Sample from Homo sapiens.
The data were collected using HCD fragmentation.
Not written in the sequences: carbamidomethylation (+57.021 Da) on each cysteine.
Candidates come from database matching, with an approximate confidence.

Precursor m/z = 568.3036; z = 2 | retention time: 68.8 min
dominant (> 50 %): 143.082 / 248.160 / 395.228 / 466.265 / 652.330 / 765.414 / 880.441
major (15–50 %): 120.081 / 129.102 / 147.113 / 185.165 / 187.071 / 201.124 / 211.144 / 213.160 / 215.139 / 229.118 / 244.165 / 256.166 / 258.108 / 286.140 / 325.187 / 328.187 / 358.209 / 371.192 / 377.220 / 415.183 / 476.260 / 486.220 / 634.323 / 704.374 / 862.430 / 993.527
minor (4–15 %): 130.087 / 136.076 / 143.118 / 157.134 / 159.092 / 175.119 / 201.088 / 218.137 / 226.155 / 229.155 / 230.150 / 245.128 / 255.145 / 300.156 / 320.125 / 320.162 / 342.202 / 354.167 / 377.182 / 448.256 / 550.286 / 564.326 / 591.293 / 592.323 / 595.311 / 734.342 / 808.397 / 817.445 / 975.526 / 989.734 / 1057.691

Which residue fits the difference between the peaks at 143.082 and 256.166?
Peak-to-peak difference 113.084; matches leucine or isoleucine (L/I), residue mass 113.084.

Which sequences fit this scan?
1. [Carbamyl]-VIDLGEAFTK, almost certain

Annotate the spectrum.
imm F (120.081) | y1-H2O (129.102) | y1-NH3 (130.087) | b1 (143.082) | y1 (147.113) | internal-GE (187.071) | internal-EA (201.088) | internal-ID-CO (201.124) | internal-ID (229.118) | y2-H2O (230.150) | y2 (248.160) | b2 (256.166) | internal-GEA (258.108) | internal-DLG (286.140) | internal-LGE (300.156) | internal-AFT (320.162) | internal-IDL (342.202) | b3 (371.192) | y3-H2O (377.220) | y3 (395.228) | internal-DLGE (415.183) | y4-H2O (448.256) | y4 (466.265) | y5 (595.311) | y6-H2O (634.323) | y6 (652.330) | y7 (765.414) | y8-H2O (862.430) | y8 (880.441) | y9 (993.527)

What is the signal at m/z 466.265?
At m/z 466.265 the ion is y4, which denotes the last 4 residues (AFTK), charge 1+.

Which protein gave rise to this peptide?
Actin-related protein 10 (ACTR10, Q9NZ32), residues 17 to 26.

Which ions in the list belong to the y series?
y1, y2, y3, y4, y5, y6, y7, y8 and y9.